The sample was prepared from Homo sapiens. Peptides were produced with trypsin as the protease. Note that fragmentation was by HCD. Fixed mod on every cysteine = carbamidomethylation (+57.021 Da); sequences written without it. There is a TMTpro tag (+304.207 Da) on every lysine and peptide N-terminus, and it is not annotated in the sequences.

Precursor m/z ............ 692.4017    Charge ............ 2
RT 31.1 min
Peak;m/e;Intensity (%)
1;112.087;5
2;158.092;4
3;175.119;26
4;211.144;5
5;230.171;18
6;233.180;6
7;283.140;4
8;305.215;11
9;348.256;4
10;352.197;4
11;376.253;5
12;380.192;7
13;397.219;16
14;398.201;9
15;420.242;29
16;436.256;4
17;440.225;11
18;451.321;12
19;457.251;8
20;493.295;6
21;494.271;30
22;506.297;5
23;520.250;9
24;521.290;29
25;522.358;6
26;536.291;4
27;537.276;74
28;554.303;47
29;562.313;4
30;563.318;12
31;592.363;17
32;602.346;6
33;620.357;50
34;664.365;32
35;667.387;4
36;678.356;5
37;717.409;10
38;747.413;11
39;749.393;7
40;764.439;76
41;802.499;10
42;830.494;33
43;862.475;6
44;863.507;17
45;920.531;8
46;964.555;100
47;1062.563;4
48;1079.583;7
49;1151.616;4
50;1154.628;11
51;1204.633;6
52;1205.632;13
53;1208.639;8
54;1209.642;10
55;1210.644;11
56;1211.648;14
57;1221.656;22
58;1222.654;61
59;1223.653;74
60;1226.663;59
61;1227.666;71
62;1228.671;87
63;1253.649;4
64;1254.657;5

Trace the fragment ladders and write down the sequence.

Taking the precursor at m/z 692.4017 with its charge of 2+, we get a neutral mass of 1382.789 Da.

y ladder as read from the C-terminus, with water plus a proton (19.018) as the base:
y1 175.119: +156.101 = R
y 457.251: +282.132 = a gap (residues unknown)
y 554.303: +97.052 = P
y 667.387: +113.084 = L/I
y 764.439: +97.052 = P
y 863.507: +99.068 = V
y 964.555: +101.048 = T
Mass difference, last y ion to MH+: 419.24 = D with the terminal +304.21

b ions in order from the N-terminus, measured from a proton (1.007):
b1 420.242: +419.235 = D with the terminal +304.21
b2 521.290: +101.048 = T
b3 620.357: +99.067 = V
b4 717.409: +97.052 = P
b5 830.494: +113.085 = L/I

That gives DTVPLP<gap 282.132>R; these steps do not settle the rest. Read L as L or I.

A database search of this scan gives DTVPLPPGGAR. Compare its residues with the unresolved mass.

The gap of 282.132 is PGGA, calculated 282.133.
Peptide mass: 1382.784 Da (calculated).

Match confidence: 99%
Fragment assignments: 175.119 [y_1], 457.251 [y_5], 554.303 [y_6], 667.387 [y_7], 764.439 [y_8], 863.507 [y_9], 964.555 [y_10], 420.242 [b_1], 521.290 [b_2], 620.357 [b_3], 717.409 [b_4], 830.494 [b_5], 158.092 [y_1-NH3], 440.225 [y_5-NH3], 537.276 [y_6-NH3], 747.413 [y_8-NH3], 602.346 [b_3-H2O], 493.295 [a_2], 592.363 [a_3], 802.499 [a_5], 211.144 [internal PL], 283.140 [internal PGGA], 380.192 [internal PPGGA], 112.087 [imm. R-NH3], 305.215 [whole tag]